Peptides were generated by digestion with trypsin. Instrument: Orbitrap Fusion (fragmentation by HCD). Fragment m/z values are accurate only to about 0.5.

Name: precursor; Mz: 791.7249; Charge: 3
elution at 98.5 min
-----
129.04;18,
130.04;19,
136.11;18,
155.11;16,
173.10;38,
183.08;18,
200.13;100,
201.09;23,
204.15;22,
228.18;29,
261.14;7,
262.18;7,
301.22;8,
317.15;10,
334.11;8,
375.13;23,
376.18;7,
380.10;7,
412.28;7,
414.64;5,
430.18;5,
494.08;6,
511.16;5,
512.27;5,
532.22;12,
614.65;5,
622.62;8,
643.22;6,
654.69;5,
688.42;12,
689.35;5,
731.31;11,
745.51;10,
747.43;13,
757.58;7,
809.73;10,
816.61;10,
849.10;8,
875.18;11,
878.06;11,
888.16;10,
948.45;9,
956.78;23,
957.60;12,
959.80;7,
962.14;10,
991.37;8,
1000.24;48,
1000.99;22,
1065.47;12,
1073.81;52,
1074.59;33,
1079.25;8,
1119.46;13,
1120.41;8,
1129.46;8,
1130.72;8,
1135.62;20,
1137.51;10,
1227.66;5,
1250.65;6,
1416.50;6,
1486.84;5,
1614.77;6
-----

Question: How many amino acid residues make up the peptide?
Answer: It has 20 residues.

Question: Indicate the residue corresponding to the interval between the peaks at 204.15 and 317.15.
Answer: The separation is 113.00, consistent with leucine or isoleucine (L/I) at residue mass 113.08.

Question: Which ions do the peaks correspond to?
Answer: a2 (200.13), y18 2+ (1073.81), y17 2+ (1000.24), b2 (228.18), b3 (375.13), y16 2+ (956.78), y2 (204.15), y1-NH3 (130.04), y1-H2O (129.04), Imm-Y (136.11), y5 (532.22), y12 2+ (688.42), y15 2+ (875.18), y7 (731.31), y3 (317.15), y14 2+ (809.73), b9 (1129.46), y17-NH3 2+ or y17-H2O 2+ (991.37), b3 isotope (376.18), y6-NH3 (643.22), y11-NH3 (1227.66)

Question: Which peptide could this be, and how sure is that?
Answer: NLFSYMEIMDRELAQTNIGK, 99%

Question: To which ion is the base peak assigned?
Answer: The ion a2 gives the peak at m/z 200.13; it corresponds to the first 2 residues (NL), charge 1+, minus CO.